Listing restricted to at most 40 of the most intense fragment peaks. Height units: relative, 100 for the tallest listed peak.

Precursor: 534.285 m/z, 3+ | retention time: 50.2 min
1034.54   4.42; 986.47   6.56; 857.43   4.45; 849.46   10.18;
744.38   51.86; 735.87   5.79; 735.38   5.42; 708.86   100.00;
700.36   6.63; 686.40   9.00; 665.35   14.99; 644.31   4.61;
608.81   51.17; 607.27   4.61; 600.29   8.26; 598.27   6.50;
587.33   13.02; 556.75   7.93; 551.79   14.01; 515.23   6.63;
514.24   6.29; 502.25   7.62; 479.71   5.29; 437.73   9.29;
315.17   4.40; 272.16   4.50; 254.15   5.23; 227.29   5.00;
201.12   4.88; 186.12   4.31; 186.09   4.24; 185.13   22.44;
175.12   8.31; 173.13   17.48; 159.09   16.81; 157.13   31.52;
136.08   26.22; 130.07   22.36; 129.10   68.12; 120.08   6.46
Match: LASINVENVESNRR (99%)
Elemental formula: C65H113N23O24
Explained intensity: 63%
Cleavages seen: 8 of 13
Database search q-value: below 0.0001
Protein match: Fructose-bisphosphate aldolase 6, cytosolic (FBA6, Q9SJQ9)
Residues: 40-53
Protein's organism: Arabidopsis thaliana
Order not fixed by the main ion series: N8-R13
Fragment matches: 175.12 is y1, 437.73 is y7^2, 502.25 is y8^2, 551.79 is y9^2, 608.81 is y10^2, 665.35 is y11^2, 708.86 is y12^2, 744.38 is y13^2, 185.13 is b2, 272.16 is b3, 644.31 is y5-17, 857.43 is y7-17, 986.47 is y8-17, 600.29 is y10-17^2, 700.36 is y12-17^2, 735.38 is y13-18^2, 735.87 is y13-17^2, 254.15 is b3-18, 157.13 is a2, 173.13 is int SI-28, 201.12 is int SI, 315.17 is int SIN

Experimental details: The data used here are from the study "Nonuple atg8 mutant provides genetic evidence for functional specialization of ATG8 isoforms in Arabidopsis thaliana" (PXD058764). The sample material stems from Arabidopsis thaliana. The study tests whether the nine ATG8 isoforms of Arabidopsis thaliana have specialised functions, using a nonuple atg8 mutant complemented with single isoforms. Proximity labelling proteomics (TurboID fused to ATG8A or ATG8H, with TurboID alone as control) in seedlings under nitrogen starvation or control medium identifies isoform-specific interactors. The sample: strain: Col-0; material: seedlings, 7-day-old; extract: streptavidin pull-down of biotinylated proteins, on-bead trypsin digest. The protease here was trypsin. Fragmentation was carried out by HCD, with Orbitrap Exploris 480 as the instrument.